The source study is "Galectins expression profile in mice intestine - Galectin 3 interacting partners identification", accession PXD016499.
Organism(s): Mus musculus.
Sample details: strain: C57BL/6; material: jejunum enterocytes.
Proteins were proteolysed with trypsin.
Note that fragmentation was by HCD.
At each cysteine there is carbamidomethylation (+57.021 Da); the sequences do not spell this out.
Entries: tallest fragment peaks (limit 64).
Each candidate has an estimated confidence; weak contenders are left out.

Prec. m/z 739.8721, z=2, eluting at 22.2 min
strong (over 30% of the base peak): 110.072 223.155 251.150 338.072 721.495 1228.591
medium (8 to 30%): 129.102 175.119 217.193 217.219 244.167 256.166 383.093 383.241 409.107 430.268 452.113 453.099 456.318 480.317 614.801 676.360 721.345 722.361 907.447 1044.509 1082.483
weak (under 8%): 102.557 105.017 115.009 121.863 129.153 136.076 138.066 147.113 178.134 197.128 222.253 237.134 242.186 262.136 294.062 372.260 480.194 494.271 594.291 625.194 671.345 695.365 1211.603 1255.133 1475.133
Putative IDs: {"HLPSHPDKGFTDK": 0.99}
PTMs: none
Molecular formula: C66H99N19O20
Explained intensity: 41%
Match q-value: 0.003
Source protein: Long-chain fatty acid transport protein 4 (Slc27a4, Q91VE0)
Residues: 228-240
Organism: Mus musculus
Measured neutral mass: 1477.730 Da
Assignments: b_2+ (251.150), a_2+ (223.155), y_11+ (1228.591), imm. H (110.072), y_8+ (907.447), y_1-H2O+ (129.102), y_11++ (614.801), y_9+ (1044.509), y_12++ (671.345), y_6+ (695.365), y_1+ (147.113), y_2+ (262.136)